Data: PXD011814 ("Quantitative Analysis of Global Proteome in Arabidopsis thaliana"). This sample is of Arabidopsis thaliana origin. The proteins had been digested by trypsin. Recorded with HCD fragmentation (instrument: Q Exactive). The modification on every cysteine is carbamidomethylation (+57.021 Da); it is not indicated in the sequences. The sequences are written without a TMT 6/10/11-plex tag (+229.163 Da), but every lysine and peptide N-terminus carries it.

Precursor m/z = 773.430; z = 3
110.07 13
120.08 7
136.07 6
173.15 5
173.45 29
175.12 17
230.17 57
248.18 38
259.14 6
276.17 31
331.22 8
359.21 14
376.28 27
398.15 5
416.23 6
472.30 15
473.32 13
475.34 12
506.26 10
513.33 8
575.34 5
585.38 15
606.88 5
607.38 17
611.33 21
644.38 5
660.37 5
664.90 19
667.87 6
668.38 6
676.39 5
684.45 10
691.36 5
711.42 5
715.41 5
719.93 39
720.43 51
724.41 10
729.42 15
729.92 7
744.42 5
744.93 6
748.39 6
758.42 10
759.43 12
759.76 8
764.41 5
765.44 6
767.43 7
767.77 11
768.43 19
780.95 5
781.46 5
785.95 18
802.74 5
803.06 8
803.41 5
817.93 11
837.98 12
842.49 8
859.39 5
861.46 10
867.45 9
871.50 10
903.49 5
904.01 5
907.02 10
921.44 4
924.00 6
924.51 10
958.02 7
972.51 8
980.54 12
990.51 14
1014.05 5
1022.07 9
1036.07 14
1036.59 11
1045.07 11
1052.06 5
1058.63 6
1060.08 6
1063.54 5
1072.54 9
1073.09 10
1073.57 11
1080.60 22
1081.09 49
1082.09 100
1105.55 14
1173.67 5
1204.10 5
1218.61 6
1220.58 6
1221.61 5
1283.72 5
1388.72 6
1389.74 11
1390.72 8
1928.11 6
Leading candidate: ELLVGKDDELLETETR
Probability: 0.99
Chemical formula: C95[13C]8H174N22[15N]2O35; Share of listed intensity explained: 33%; Bond coverage: 13 of 15; Observed mass: 2317.268 Da
Matched peaks: 175.12 y1, 276.17 y2, 506.26 y4, 748.39 y6, 861.46 y7, 990.51 y8, 1105.55 y9, 1220.58 y10, 817.93 y12++, 867.45 y13++, 924.00 y14++, 980.54 y15++, 359.21 b1, 472.30 b2, 585.38 b3, 684.45 b4, 607.38 b7++, 664.90 b8++, 729.42 b9++, 785.95 b10++, 842.49 b11++, 907.02 b12++, 1022.07 b14++, 259.14 y2-NH3, 972.51 y8-H2O, 331.22 a1, 767.43 precursor-H2O+++, 767.77 precursor-NH3+++, 230.17 cleaved tag, 924.51 y14++ isotope